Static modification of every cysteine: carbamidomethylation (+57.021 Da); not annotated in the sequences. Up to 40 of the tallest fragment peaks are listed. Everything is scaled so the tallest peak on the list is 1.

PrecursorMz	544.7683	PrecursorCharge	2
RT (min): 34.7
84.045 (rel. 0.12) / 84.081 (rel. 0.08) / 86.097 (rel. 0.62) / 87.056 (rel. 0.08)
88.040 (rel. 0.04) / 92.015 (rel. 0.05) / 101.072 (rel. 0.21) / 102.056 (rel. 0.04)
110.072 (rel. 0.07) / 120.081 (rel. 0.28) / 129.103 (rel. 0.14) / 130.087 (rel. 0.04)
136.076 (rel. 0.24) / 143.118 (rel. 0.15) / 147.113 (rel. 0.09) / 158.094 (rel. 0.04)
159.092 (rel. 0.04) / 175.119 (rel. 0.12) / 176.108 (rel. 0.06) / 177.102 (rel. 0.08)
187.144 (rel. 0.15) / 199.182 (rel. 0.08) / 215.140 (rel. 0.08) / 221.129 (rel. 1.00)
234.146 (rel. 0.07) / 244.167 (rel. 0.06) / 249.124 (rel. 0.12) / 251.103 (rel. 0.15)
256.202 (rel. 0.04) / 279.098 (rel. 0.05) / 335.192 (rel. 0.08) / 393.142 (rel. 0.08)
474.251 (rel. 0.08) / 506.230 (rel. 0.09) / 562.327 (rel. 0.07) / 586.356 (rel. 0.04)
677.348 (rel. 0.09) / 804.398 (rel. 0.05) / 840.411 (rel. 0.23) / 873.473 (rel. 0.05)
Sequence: TFYDNLTSK [0.99]
Modifications: none
Stretches of unproven order: T1-F2, D4-L6
Fragment assignments:
m/z 84.081: K-NH3 immonium
m/z 86.097: L/I immonium
m/z 87.056: N immonium
m/z 88.040: D immonium
m/z 120.081: F immonium
m/z 129.103: y1-H2O
m/z 130.087: y1-NH3
m/z 136.076: Y immonium
m/z 147.113: y1
m/z 187.144: internal-LT-CO
m/z 215.140: internal-LT
m/z 221.129: a2
m/z 234.146: y2
m/z 249.124: b2
m/z 251.103: internal-YD-CO
m/z 279.098: internal-YD
m/z 335.192: y3
m/z 393.142: internal-YDN
m/z 677.348: y6
m/z 840.411: y7

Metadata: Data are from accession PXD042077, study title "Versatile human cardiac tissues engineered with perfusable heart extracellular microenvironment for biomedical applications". Sample: Sus scrofa domesticus. Experimental condition: material: decellularized heart extracellular matrix hydrogel. Proteins were proteolysed with trypsin. Instrument = Q Exactive HF; fragmentation = HCD.